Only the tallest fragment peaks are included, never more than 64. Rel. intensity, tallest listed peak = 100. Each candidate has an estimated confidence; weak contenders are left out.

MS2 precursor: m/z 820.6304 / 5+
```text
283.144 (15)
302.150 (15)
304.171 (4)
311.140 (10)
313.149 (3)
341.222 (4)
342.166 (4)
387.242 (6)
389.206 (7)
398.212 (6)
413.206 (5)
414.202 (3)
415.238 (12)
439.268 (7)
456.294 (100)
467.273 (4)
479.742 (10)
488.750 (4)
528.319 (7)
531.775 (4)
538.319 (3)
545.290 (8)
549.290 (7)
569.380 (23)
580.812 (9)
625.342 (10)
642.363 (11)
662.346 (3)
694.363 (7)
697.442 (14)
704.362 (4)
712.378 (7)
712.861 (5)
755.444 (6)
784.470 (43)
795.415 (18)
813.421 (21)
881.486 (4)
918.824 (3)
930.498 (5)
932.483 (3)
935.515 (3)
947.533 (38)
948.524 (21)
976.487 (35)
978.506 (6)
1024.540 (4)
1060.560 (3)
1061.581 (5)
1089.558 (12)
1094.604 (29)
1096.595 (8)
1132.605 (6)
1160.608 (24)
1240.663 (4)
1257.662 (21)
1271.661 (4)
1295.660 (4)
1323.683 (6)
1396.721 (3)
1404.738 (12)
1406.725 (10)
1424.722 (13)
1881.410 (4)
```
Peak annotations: 456.29 [y4], 569.38 [y5], 697.44 [y6], 784.47 [y7], 947.53 [y8], 1094.60 [y9], 1257.66 [y10], 1404.74 [y11], 932.48 [y15++], 467.27 [b4], 625.34 [b6], 712.38 [b7], 813.42 [b8], 976.49 [b9], 488.75 [b9++], 1089.56 [b10], 545.29 [b10++], 1160.61 [b11], 580.81 [b11++], 1323.68 [b12], 662.35 [b12++], 1424.72 [b13], 712.86 [b13++], 439.27 [y4-NH3], 930.50 [y8-NH3], 304.17 [b6-H2O++], 694.36 [b7-H2O], 795.42 [b8-H2O], 398.21 [b8-H2O++], 479.74 [b9-H2O++], 1406.73 [b13-H2O], 704.36 [b13-NH3++], 1024.54 [b19-H2O++], 1061.58 [a10], 1396.72 [a13], 283.14 [FY-CO internal], 302.15 [PGF internal], 311.14 [FY internal], 313.15 [PNT internal], 341.22 [LIN internal], 414.20 [NLGE internal], 415.24 [PGFL internal], 528.32 [PGFLI internal], 642.36 [PGFLIN internal]
Putative peptide: RVPNTGSTYLAYTPGFLINLGETTQFYFYSQIPIAR (confidence 99%)
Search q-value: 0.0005; Protein: Transporter (NITMOv2_1616, A0A0K2GAS0); Residues: 301-336; Measured neutral mass: 4098.116 Da

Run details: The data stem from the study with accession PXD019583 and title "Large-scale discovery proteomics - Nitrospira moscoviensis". Species of origin: Nitrospira moscoviensis. Experimental condition: strain: M-1; genome: NZ_CP011801.1; material: cells; medium: NOB mineral salts medium with nitrite; setting: membrane bioreactor, steady state; extract: membrane protein fraction (DDM solubilised). Digestion of the proteins employed trypsin. Which instrument? Q Exactive.